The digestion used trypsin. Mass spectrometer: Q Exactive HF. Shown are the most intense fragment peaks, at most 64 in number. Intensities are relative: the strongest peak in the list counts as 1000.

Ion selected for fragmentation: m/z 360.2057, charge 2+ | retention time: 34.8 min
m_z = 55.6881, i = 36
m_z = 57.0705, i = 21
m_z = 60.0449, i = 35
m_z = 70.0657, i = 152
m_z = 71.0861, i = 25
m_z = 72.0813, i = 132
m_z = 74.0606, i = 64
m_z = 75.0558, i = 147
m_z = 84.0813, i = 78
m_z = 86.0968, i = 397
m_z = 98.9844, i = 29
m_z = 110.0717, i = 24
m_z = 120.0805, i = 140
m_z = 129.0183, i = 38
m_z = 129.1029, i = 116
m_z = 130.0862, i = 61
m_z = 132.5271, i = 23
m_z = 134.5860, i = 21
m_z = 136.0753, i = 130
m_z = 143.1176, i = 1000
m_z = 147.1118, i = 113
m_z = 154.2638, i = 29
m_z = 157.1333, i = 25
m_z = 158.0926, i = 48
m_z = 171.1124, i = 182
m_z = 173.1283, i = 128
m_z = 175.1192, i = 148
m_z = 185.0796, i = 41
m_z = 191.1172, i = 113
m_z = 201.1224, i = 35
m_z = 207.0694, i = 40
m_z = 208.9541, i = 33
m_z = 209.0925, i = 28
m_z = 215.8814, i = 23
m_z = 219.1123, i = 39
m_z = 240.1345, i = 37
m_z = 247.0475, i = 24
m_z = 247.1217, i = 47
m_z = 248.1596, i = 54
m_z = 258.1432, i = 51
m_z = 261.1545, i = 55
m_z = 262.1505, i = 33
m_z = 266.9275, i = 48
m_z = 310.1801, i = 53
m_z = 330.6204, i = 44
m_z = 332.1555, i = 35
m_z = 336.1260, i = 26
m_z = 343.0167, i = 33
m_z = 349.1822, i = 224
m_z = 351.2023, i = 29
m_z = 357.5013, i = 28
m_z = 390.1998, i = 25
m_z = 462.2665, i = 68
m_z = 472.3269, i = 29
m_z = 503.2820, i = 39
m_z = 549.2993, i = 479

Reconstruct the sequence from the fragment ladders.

Neutral precursor mass: 718.397 Da, from m/z 360.2057 at charge 2+.

Start at 19.018 (water plus a proton) and follow the y series from the C-terminus:
y1 175.1192: +156.1014 = R
y2 262.1505: +87.0313 = S
y3 349.1822: +87.0317 = S
y4 462.2665: +113.0843 = L/I
y5 549.2993: +87.0328 = S
From the last y ion to the intact peptide (MH+): 170.10 = a gap that fits A + V, or G + L/I (order open)

Beginning at a proton (1.007), read the b ions from the N-terminus:
b2 171.1124: +170.1051 = a gap that fits A + V, or G + L/I (order open)
b3 258.1432: +87.0308 = S

So far the sequence reads {170.1051}SLSSR, with masses in place of the unread parts. Read L as L or I.

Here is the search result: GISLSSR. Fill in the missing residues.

The gap of 170.1051 is GI, calculated 170.106.
Whole peptide: calculated 718.397 Da, measured 718.397.

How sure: 0.99
Fragment annotation: 143.1176 [a2]; 549.2993 [y5]; 86.0968 [L/I immonium]; 349.1822 [y3]; 171.1124 [b2]; 175.1192 [y1]; 173.1283 [internal IS-CO]; 462.2665 [y4]; 258.1432 [b3]; 158.0926 [y1-NH3]; 240.1345 [b3-H2O]; 201.1224 [internal IS]; 332.1555 [y3-NH3]; 60.0449 [S immonium]; 262.1505 [y2]; 351.2023 [parent-H2O²⁺]